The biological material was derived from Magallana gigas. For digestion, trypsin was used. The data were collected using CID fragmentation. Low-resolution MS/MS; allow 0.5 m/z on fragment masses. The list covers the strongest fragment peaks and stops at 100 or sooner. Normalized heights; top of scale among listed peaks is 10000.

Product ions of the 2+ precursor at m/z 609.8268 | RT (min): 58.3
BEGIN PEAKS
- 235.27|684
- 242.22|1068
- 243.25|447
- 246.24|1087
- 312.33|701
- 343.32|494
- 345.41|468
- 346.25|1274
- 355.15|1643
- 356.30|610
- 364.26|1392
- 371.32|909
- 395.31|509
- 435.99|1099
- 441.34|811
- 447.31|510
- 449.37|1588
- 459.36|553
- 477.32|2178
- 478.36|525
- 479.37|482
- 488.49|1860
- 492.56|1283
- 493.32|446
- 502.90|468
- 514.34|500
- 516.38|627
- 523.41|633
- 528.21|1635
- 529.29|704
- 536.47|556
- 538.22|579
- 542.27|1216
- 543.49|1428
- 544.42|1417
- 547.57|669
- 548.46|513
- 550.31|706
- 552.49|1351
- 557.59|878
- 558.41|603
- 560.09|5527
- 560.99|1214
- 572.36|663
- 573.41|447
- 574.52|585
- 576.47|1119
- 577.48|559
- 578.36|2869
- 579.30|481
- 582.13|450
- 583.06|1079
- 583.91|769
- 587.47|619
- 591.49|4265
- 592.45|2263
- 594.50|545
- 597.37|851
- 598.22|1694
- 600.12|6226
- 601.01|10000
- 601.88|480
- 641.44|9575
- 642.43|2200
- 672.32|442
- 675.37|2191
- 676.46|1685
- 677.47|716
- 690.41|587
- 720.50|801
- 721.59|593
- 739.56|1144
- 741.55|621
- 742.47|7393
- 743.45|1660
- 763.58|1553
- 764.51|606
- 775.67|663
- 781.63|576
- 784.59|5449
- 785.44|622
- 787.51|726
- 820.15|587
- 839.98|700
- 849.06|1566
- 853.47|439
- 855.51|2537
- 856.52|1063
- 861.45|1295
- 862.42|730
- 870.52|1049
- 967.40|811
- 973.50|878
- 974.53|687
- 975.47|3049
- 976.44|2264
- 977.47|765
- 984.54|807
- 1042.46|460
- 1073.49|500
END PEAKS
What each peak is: y2 +AR 246.24, y3 +V 345.41, y6 +PQA 641.44, y7 +T 742.47, y8 +I 855.51, y9 +E 984.54, b2 +FS 235.27, b3 +E 364.26, b4 +I 477.32, b5 +T 578.36, b6 +P 675.37, b9 +QAV 973.50, b3-18 346.25, b4-18 459.36, a4 449.37, a5 550.31, p-18(2+) 601.01, b4 isotope 478.36, b5 isotope 579.30, y6 isotope 642.43, y7 isotope 743.45, y8 isotope 856.52, b9 isotope 974.53
First choice: FSEITPQAVAR
Posterior probability: 99%
Chemical formula: C54H87N15O17
Calculated monoisotopic mass: 1217.6404 Da
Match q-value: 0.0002
Neutral mass: 1217.639 Da